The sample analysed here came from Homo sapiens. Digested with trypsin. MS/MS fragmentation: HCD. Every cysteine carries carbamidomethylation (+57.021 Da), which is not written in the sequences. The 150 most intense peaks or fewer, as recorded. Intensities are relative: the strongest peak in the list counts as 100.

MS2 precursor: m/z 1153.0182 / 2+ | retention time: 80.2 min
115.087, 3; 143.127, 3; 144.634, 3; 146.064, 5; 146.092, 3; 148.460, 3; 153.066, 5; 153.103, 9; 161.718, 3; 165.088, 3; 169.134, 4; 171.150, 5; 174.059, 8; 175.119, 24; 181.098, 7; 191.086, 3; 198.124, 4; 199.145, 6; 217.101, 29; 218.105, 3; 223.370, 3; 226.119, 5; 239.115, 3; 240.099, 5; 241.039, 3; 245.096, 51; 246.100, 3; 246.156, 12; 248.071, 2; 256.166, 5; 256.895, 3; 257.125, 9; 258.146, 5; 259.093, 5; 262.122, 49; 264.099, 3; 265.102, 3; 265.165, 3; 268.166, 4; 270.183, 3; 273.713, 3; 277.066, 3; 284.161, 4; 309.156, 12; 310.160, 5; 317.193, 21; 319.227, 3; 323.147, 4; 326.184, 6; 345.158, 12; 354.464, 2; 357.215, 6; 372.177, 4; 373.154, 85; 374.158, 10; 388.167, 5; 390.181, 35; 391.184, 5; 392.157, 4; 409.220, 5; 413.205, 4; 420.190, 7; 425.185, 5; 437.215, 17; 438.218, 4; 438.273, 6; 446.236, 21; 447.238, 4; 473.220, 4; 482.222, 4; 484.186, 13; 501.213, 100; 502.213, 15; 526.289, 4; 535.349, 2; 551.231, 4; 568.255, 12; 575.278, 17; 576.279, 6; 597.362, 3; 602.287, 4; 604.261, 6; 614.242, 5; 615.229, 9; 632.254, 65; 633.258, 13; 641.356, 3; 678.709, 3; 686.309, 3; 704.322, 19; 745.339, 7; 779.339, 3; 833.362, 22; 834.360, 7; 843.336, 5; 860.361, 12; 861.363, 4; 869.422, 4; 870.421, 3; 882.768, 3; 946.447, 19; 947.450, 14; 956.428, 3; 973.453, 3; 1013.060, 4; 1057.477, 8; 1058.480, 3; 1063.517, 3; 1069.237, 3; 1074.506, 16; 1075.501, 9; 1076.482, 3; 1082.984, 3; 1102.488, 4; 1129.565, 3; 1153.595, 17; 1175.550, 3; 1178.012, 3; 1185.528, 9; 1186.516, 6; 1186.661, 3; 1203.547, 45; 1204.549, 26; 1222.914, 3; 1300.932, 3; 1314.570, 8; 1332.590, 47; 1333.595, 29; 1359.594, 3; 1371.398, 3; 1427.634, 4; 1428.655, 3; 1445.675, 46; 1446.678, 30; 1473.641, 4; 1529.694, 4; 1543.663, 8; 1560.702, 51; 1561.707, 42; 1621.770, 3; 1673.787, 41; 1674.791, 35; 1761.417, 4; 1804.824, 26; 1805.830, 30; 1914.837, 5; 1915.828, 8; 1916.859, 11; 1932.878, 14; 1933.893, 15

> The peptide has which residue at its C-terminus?
R, that is, arginine.

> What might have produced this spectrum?
#1 (ac)-MAQQMLDLEEQLEEEEAAR, very strong, 99%

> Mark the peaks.
175.119 is y1; 246.156 is y2; 317.193 is y3; 446.236 is y4; 575.278 is y5; 704.322 is y6; 833.362 is y7; 946.447 is y8; 1074.506 is y9; 1203.547 is y10; 1332.590 is y11; 1445.675 is y12; 1560.702 is y13; 1673.787 is y14; 1804.824 is y15; 1932.878 is y16; 174.059 is b1; 245.096 is b2; 373.154 is b3; 501.213 is b4; 632.254 is b5; 745.339 is b6; 860.361 is b7; 973.453 is b8; 1102.488 is b9; 1359.594 is b11; 686.309 is y6-18; 1057.477 is y9-17; 1185.528 is y10-18; 1186.516 is y10-17; 1314.570 is y11-18; 1543.663 is y13-17; 484.186 is b4-17; 614.242 is b5-18; 615.229 is b5-17; 843.336 is b7-17; 956.428 is b8-17; 146.064 is a1; 217.101 is a2; 345.158 is a3; 473.220 is a4; 604.261 is a5; 257.125 is int(QQ); 259.093 is int(EE); 372.177 is int(LEE); 388.167 is int(QQM); 218.105 is a2 13C; 246.100 is b2 13C; 374.158 is b3 13C; 447.238 is y4 13C; 502.213 is b4 13C; 576.279 is y5 13C; 633.258 is b5 13C; 834.360 is y7 13C; 861.363 is b7 13C; 947.450 is y8 13C; 1058.480 is y9-17 13C; 1075.501 is y9 13C; 1204.549 is y10 13C; 1333.595 is y11 13C; 1446.678 is y12 13C; 1561.707 is y13 13C; 1674.791 is y14 13C; 1805.830 is y15 13C; 1933.893 is y16 13C

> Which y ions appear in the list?
y1, y2, y3, y4, y5, y6, y7, y8, y9, y10, y11, y12, y13, y14, y15 and y16.

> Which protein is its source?
Myosin-11 (MYH11, P35749), residues 948 to 966.

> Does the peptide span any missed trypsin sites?
Count: 0.

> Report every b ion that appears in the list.
b1, b2, b3, b4, b5, b6, b7, b8, b9 and b11.